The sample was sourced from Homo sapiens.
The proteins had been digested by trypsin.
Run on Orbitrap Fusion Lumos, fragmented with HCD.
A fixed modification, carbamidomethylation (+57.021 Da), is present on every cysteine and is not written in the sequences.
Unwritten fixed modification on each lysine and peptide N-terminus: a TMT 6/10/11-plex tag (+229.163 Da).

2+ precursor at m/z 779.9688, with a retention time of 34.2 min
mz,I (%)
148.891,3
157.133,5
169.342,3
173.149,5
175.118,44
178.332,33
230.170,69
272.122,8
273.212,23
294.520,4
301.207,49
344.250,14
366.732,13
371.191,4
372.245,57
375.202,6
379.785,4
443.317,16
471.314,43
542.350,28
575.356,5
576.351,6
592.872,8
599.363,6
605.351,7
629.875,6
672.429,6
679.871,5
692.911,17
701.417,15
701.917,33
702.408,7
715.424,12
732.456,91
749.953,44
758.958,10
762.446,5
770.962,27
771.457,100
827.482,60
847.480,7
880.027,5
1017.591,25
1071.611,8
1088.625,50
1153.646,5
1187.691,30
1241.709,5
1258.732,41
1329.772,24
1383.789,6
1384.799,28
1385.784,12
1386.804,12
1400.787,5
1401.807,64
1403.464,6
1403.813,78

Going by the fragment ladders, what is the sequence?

With m/z 779.9688 and charge 2+, the precursor has a neutral mass of 1557.923 Da.

y fragments, read from the C-terminus, starting with one water and one proton (19.018):
y1 175.118: +156.100 = R
y3 375.202: +200.084 = a gap that fits A + E (order open)
y4 732.456: +357.254 = K(+229.16)
y5 847.480: +115.024 = D
y7 1017.591: +170.111 = a gap that fits A + V, or G + L/I (order open)
y8 1088.625: +71.034 = A
y9 1187.691: +99.066 = V
y10 1258.732: +71.041 = A
Beyond the last y ion, up to the whole peptide (MH+): 300.20 = A with the terminal +229.16

b series | from N-terminus | start H+ (1.007):
b1 301.207: +300.200 = A with the terminal +229.16
b2 372.245: +71.038 = A
b3 471.314: +99.069 = V
b4 542.350: +71.036 = A
b5 599.363: +57.013 = G
b7 827.482: +228.119 = a gap that fits D + L/I, or E + V (order open)

Given the precursor mass, the b ion at 599.363 and the y ion at 847.480 break bonds that are 113.09 apart: L/I

These steps get as far as AAVAGLDK<200.084>R, leaving the gaps open. Each L may be isoleucine.

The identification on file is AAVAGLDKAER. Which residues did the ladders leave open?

200.084 Da is AE, whose residues add up to 200.080.
Whole peptide: calculated 1557.924 Da, measured 1557.923.

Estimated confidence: confident
Peak annotations:
y1	175.118
whole tag	230.170
a1	273.212
b1	301.207
a2	344.250
b2	372.245
y3	375.202
a3	443.317
b3	471.314
b4	542.350
b8++	592.872
b5	599.363
y10++	629.875
b10++	692.911
y4-NH3	715.424
y4	732.456
precursor-H2O++	770.962
precursor-NH3++	771.457
b7	827.482
y5	847.480
y7	1017.591
y8-NH3	1071.611
y8	1088.625
y9	1187.691
y10-NH3	1241.709
y10	1258.732
b10	1384.799